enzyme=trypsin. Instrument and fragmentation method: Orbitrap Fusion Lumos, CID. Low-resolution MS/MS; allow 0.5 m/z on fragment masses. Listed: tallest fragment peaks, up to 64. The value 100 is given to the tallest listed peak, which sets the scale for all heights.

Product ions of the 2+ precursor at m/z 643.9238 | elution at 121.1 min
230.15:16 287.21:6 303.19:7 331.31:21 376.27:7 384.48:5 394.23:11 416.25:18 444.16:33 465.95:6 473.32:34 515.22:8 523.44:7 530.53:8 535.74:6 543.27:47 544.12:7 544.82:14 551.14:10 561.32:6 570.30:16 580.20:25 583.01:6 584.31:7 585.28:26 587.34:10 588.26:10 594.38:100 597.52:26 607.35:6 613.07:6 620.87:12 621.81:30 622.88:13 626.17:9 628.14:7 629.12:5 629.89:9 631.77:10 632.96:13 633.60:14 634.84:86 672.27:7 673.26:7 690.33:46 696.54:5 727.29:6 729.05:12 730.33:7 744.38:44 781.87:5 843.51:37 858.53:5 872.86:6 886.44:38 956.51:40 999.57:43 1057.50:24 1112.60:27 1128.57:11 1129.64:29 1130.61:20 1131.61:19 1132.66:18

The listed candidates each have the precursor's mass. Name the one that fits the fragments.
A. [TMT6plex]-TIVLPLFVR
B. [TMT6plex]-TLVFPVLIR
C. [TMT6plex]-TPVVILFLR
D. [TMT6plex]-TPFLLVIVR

Select B ([TMT6plex]-TLVFPVLIR). b and y ion matches: 8 for A, 11 for B, 5 for C and 3 for D.

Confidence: very high
Interpreted peaks:
634.84	parent-H2O++
543.27	b3+
690.33	b4+
744.38	y6+
999.57	b7+
956.51	y8+
886.44	b6+
843.51	y7+
444.16	b2+
1112.60	b8+
580.20	y5-NH3+
416.25	a2+
515.22	a3+
672.27	b4-H2O+
303.19	a1+
544.12	b3+ iso1
727.29	y6-NH3+
858.53	a6+